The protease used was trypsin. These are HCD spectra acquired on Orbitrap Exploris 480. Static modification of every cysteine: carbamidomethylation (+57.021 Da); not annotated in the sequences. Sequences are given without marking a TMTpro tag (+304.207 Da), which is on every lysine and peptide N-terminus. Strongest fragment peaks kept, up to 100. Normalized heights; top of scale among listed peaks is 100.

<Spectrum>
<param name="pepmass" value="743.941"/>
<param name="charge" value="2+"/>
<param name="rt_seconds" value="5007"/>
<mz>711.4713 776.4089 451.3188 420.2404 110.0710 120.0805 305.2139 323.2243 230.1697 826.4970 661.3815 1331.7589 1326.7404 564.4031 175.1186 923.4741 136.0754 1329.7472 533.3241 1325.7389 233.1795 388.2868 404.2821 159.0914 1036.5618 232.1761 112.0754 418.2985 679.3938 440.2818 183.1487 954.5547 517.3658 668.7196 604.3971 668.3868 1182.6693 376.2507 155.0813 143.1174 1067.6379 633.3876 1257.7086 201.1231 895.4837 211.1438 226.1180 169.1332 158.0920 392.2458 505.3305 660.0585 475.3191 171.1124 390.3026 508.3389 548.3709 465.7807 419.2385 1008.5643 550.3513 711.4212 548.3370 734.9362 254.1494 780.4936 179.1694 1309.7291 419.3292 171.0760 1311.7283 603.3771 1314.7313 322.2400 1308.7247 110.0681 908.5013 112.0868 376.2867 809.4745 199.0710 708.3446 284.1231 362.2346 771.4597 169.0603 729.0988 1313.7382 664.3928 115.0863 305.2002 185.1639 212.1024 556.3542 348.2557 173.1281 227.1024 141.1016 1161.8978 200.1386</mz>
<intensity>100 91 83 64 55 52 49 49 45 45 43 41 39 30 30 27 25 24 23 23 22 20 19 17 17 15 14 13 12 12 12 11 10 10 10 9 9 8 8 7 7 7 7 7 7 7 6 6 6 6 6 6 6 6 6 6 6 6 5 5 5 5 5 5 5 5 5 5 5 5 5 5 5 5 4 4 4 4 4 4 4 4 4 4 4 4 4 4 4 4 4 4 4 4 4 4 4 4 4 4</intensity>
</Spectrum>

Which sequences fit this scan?
1. DLQN[Deamidated]FLK | confident

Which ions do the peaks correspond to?
120.0805 is imm F; 305.2139 is tag ion; 392.2458 is a1; 420.2404 is b1; 451.3188 is y1; 505.3305 is a2; 533.3241 is b2; 564.4031 is y2; 633.3876 is a3; 661.3815 is b3; 711.4713 is y3; 734.9362 is parent-H2O^2+; 776.4089 is b4; 809.4745 is y4-NH3; 826.4970 is y4; 895.4837 is a5; 923.4741 is b5; 954.5547 is y5; 1008.5643 is a6; 1036.5618 is b6; 1067.6379 is y6

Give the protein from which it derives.
Protein S100-A9 (S100A9, P06702), residues 44 to 50.

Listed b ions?
b1, b2, b3, b4, b5 and b6.